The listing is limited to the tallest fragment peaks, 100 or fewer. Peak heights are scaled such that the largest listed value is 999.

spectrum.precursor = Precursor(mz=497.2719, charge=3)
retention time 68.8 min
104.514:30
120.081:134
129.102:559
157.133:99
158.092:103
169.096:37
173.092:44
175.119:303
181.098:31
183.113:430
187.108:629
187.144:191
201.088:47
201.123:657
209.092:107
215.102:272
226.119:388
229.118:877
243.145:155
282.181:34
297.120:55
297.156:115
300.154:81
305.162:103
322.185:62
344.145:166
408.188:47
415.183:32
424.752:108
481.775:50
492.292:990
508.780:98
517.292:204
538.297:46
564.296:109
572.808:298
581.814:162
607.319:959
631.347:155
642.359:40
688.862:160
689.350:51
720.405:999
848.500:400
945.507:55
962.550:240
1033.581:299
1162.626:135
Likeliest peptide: LDVEANKLDGLFR [75%]
Precursor neutral mass: 1488.794 Da
Assignments:
175.119  y1
322.185  y2
492.292  y4
607.319  y5
720.405  y6
848.500  y7
424.752  y7²⁺
962.550  y8
481.775  y8²⁺
1033.581  y9
517.292  y9²⁺
1162.626  y10
581.814  y10²⁺
631.347  y11²⁺
688.862  y12²⁺
229.118  b2
158.092  y1-NH3
305.162  y2-NH3
945.507  y8-NH3
508.780  y9-NH3²⁺
572.808  y10-H2O²⁺
201.123  a2
173.092  internal EA-CO
187.108  internal DV-CO
201.088  internal EA
215.102  internal DV
243.145  internal NK
300.154  internal VEA
344.145  internal DVE
415.183  internal DVEA
120.081  immonium F

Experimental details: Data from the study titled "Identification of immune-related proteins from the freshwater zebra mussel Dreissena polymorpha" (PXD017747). Origin (species): Dreissena polymorpha. The proteins underwent trypsin digestion. Data were collected on Q Exactive HF.